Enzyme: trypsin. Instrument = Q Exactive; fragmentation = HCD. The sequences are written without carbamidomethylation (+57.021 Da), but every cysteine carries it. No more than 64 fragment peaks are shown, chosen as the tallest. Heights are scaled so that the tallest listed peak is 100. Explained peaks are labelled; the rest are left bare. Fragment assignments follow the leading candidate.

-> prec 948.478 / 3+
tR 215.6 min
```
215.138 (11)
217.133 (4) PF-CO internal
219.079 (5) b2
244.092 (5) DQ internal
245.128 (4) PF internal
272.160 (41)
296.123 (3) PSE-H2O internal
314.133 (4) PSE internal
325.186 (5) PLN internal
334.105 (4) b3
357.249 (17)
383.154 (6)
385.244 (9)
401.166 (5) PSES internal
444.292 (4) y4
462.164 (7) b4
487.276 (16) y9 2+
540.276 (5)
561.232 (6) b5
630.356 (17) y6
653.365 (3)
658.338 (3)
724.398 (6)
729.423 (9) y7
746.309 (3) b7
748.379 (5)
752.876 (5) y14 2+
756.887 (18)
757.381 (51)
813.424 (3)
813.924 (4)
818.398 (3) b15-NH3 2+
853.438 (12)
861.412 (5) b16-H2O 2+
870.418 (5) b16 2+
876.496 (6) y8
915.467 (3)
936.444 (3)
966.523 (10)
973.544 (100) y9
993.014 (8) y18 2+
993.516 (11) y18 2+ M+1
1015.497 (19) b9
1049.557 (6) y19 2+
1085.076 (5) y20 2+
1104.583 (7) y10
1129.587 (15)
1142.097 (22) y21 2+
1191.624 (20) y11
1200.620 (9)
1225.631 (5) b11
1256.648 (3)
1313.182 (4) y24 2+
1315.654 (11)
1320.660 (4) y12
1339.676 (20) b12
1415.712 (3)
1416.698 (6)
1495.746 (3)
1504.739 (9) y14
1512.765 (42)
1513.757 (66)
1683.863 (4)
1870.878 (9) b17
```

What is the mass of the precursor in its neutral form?
Take the m/z, subtract 1.00728, multiply what remains by 3, and you get 2842.412 Da.

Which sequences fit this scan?
SMDQVNALRPLNPSESMPFVGEVLGR (confidence 99%)

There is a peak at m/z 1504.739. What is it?
The ion observed at m/z 1504.739 is y14. It represents the last 14 residues (PSESMPFVGEVLGR), charge 1+.

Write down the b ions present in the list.
b2, b3, b4, b5, b7, b9, b11, b12, b16 and b17.

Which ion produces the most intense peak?
For m/z 973.544, the assignment is y9: the last 9 residues (PFVGEVLGR), charge 1+.